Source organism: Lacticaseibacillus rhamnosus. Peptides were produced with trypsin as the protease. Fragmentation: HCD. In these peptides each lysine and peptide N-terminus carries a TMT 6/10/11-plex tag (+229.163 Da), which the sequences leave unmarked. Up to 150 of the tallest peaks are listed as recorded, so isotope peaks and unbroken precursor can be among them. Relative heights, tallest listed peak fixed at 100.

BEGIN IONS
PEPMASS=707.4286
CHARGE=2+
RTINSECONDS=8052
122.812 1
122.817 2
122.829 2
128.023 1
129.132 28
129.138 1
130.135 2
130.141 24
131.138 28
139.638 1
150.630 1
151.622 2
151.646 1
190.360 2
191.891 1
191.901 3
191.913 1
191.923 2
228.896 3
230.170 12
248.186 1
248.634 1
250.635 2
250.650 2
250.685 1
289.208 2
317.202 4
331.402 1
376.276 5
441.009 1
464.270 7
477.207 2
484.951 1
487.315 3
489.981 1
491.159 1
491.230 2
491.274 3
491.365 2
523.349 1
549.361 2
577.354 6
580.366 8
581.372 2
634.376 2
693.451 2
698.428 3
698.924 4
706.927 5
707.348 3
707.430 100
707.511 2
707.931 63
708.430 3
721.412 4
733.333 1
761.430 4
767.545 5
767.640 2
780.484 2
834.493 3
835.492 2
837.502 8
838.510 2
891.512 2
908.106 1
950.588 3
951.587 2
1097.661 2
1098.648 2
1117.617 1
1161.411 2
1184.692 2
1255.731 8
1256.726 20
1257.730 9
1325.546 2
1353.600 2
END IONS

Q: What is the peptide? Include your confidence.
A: SFLGSIGFK
Chance of being right: 0.99

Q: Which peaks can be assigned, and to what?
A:
- tag reporter, 129.132
- tag reporter, 129.138
- tag reporter, 130.135
- tag reporter, 130.141
- tag reporter, 131.138
- cleaved tag, 230.170
- a1, 289.208
- b1, 317.202
- y1, 376.276
- b2, 464.270
- y2, 523.349
- a3, 549.361
- b3, 577.354
- y3, 580.366
- y3 M+1, 581.372
- b4, 634.376
- y4, 693.451
- parent-H2O++, 698.428
- parent-H2O++ M+1, 698.924
- parent++, 707.430
- parent++ M+1, 707.931
- parent++ M+2, 708.430
- b5, 721.412
- y5, 780.484
- b6, 834.493
- b6 M+1, 835.492
- y6, 837.502
- y6 M+1, 838.510
- b7, 891.512
- y7, 950.588
- y7 M+1, 951.587
- y8, 1097.661

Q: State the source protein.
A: Rod shape-determining protein RodA (BWR10_05555, A0A7Y7QDX0), residues 225 to 233 (shared; other genes: 1).

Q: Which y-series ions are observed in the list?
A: y1, y2, y3, y4, y5, y6, y7 and y8.

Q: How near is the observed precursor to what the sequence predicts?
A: The calculated m/z comes out at 707.4289, for an error of -0.5 ppm.